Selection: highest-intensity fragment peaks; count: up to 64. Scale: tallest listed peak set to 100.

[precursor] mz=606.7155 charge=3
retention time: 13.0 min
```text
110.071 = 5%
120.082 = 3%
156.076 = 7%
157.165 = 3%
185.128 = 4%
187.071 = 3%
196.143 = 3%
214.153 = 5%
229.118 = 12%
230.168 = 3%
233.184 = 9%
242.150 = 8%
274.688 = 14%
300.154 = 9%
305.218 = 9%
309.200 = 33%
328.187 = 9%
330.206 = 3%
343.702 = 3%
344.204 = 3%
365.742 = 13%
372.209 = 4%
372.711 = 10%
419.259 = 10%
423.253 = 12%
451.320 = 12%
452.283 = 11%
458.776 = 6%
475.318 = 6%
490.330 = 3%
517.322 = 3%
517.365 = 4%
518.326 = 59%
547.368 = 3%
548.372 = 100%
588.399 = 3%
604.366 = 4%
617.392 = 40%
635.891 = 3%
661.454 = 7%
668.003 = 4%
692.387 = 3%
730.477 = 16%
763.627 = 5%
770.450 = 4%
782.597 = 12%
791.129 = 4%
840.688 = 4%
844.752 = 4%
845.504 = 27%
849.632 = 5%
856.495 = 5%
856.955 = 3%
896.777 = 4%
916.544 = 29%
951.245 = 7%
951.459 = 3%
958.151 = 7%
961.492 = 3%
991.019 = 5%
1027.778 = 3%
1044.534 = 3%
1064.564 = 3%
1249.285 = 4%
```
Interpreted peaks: 451.32 y1 | 548.37 y2 | 274.69 y2++ | 661.45 y3 | 419.26 b1 | 518.33 b2 | 617.39 b3 | 730.48 b4 | 845.50 b5 | 916.54 b6 | 490.33 a2 | 185.13 internal AL | 187.07 internal DA | 214.15 internal LQ-CO | 229.12 internal LD | 242.15 internal LQ | 300.15 internal LDA | 328.19 internal VLD | 452.28 internal LQLP
Peptide candidates: {"[TMTpro]-NVVLDALQLPK[TMTpro]": "secure"}
Calculated mass: 1817.1272 Da
Explained intensity: 60%
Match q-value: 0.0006
From protein: F-box/LRR-repeat protein 18 (FBXL18, Q96ME1)
Location: 289-299
Species: Homo sapiens
Neutral mass: 1817.125 Da
Order not shown by the fragments: L7-Q8

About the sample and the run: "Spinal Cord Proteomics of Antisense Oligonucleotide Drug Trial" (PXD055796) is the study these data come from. The sample analysed here came from Homo sapiens. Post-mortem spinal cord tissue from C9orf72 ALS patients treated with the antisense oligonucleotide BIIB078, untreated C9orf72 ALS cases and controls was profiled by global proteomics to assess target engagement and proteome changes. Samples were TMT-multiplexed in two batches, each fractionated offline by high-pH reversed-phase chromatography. Digestion enzyme: trypsin. MS2 spectra: HCD, acquired on Orbitrap Astral.